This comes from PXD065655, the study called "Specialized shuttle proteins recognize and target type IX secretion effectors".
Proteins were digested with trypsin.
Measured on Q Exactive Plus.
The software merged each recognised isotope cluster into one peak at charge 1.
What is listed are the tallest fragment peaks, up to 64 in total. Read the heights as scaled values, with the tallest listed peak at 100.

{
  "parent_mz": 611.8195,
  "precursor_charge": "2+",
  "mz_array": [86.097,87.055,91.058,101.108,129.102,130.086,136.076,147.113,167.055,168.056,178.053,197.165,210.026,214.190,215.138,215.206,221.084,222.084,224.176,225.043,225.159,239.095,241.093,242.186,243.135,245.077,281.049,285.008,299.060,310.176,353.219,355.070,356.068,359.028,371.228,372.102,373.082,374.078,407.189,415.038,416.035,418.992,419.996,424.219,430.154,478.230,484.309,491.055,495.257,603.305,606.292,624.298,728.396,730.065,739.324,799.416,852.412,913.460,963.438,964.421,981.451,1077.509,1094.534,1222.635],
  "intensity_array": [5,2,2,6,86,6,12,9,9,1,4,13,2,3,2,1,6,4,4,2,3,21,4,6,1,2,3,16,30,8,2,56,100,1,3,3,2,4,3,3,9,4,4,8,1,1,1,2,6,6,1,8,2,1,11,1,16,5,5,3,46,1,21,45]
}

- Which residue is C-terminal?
  That is lysine (K).

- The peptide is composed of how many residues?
  Residue count: 10.

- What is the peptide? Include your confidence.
  KIEIDEANYK - 0.99

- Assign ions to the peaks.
  86.097 -> imm(L/I), 87.055 -> imm(N), 101.108 -> a1, 129.102 -> y1-H2O, 130.086 -> y1-NH3, 136.076 -> imm(Y), 147.113 -> y1, 214.190 -> a2, 224.176 -> b2-H2O, 225.159 -> b2-NH3, 242.186 -> b2, 310.176 -> y2, 353.219 -> b3-H2O, 371.228 -> b3, 407.189 -> y3-NH3, 424.219 -> y3, 430.154 -> int(DEAN), 478.230 -> y4-NH3, 484.309 -> b4, 495.257 -> y4, 603.305 -> parent-NH3++, 606.292 -> y5-H2O, 624.298 -> y5, 739.324 -> y6, 799.416 -> b7, 852.412 -> y7, 913.460 -> b8, 963.438 -> y8-H2O, 964.421 -> y8-NH3, 981.451 -> y8, 1077.509 -> y9-NH3, 1094.534 -> y9, 1222.635 -> parent

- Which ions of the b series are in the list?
  b2, b3, b4, b7 and b8.

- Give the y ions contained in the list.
  y1, y2, y3, y4, y5, y6, y7, y8 and y9.

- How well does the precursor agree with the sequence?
  The calculated m/z comes out at 611.8193, for an error of +0.3 ppm.

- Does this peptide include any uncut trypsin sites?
  The number of missed sites is 1: after K1.